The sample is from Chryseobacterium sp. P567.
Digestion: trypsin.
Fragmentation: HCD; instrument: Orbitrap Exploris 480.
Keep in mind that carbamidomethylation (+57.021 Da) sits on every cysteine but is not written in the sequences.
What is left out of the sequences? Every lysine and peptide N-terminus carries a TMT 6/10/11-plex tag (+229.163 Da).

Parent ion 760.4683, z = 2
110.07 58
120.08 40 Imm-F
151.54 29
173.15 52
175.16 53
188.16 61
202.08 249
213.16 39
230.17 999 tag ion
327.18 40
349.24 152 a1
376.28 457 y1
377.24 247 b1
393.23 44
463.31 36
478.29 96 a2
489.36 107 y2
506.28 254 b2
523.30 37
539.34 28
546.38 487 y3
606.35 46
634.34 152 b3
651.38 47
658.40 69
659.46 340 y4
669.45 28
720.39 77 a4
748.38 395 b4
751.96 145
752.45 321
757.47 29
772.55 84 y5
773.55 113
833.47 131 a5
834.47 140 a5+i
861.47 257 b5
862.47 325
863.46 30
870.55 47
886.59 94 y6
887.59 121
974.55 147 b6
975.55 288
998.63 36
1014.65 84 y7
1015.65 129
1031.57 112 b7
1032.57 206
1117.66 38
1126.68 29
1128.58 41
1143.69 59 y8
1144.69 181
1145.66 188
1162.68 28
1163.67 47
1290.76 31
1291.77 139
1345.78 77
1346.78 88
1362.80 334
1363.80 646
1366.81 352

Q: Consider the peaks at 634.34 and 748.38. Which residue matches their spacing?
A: The difference is 114.04, which corresponds to asparagine (N), residue mass 114.04.

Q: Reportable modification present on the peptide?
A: No, none to report.

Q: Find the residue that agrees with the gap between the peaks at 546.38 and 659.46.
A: Delta = 113.08; match: leucine or isoleucine (L/I) (residue mass 113.08).

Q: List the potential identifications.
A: FEQNILGLK (confidence 99%)

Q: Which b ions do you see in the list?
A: b1, b2, b3, b4, b5, b6 and b7.

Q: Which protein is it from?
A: Peptidyl-prolyl cis-trans isomerase (EG352_18765, A0A1Z3W9G1, Chryseobacterium indologenes), residues 49 to 57; it is shared, with other genes numbering 1.

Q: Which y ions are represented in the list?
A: y1, y2, y3, y4, y5, y6, y7 and y8.